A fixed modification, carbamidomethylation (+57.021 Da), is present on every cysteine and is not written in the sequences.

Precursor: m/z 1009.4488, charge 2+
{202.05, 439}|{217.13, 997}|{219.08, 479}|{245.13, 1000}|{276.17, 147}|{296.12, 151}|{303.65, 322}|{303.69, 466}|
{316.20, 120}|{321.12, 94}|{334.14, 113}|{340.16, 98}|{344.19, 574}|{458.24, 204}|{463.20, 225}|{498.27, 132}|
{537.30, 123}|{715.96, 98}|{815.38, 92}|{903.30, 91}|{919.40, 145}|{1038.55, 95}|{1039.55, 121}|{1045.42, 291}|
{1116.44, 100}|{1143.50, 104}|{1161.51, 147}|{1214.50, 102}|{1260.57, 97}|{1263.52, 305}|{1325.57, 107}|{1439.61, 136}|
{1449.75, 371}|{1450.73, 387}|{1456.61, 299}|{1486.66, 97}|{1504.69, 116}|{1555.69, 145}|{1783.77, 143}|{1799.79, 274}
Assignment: AM[Oxidation]PFVNQNDDDAFKIYN (90%)
Mods: oxidation on M2
Elemental formula: C89H128N22O30S
Calculated mass: 2016.8887 Da
Bond coverage: 7 of 16
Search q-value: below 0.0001
Protein match: Ketol-acid reductoisomerase (NADP(+)) (ilvC, Q8DW43)
Annotation:
int PFV: 344.19
b2+: 219.08
b11+: 1263.52
y12+: 1456.61
y15+: 1799.79
b4+: 463.20
y2+: 296.12
y13+: 1555.69
y12-NH3+: 1439.61
b5-CH4SO+: 498.27
y4+: 537.30
int DAF: 334.14
y11-NH3+: 1325.57
y10+: 1214.50

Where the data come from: Organism(s): Streptococcus mutans serotype C. The sample: material: cytoplasmic membrane; medium: Terleckyj defined medium; genotype: wild type. enzyme=trypsin. Note that the instrument was Q Exactive HF.